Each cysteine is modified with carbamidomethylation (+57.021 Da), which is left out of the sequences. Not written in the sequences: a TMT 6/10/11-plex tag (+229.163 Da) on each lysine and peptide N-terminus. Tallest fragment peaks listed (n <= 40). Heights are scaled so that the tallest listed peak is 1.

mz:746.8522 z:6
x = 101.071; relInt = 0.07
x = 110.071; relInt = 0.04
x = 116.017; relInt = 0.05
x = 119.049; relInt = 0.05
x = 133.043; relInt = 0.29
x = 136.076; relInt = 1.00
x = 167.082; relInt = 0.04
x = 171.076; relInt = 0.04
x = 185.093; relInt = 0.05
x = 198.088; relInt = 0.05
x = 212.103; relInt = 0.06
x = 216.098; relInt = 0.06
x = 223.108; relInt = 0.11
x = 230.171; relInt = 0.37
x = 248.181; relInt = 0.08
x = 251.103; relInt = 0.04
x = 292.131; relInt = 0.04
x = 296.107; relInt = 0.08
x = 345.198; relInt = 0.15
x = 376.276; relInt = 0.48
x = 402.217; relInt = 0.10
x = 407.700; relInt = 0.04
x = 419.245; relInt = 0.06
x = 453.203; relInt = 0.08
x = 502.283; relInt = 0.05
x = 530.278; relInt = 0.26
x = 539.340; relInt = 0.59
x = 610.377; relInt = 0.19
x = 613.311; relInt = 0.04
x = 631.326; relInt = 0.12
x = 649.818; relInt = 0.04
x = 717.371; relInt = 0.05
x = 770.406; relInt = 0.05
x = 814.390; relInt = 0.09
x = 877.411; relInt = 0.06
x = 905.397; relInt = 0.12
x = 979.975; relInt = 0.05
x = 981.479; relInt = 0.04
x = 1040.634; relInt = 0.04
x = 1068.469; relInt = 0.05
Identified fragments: 376.276 (y1), 539.340 (y2), 610.377 (y3), 770.406 (y4), 345.198 (b1), 402.217 (b2), 530.278 (b3), 631.326 (b4), 905.397 (b6), 1068.469 (b7), 613.311 (b4-H2O), 502.283 (a3), 877.411 (a6), 198.088 (TN-H2O internal), 212.103 (PN internal), 216.098 (TN internal), 223.108 (SY-CO internal), 251.103 (SY internal), 292.131 (YQ internal), 101.071 (imm Q), 133.043 (imm C(cam)), 136.076 (imm Y), 230.171 (whole tag)
Proposed peptide: N(+0.98)GQTNCYQSYSTM(+15.99)SITDCRETGSSKYPNCAYK
Assignment confidence: 85%
Close rivals: none of these (15%)
Molecular formula: C178[13C]12H294N47[15N]3O66S4
Calculated mass: 4475.0383 Da
Mass error: +7.0 ppm
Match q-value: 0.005
Organism: Bos taurus
Neutral mass: 4475.070 Da

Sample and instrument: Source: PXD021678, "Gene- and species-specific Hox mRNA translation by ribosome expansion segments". The sample was obtained from Mus musculus. Recorded for this sample: strain: C3H/10T1/2; material: cell lysate; extract: 4xS1m aptamer RNA pulldown, RNase A eluate. The protease here was trypsin. The peptide ions were fragmented by HCD; the mass spectrometer was LTQ Orbitrap Elite.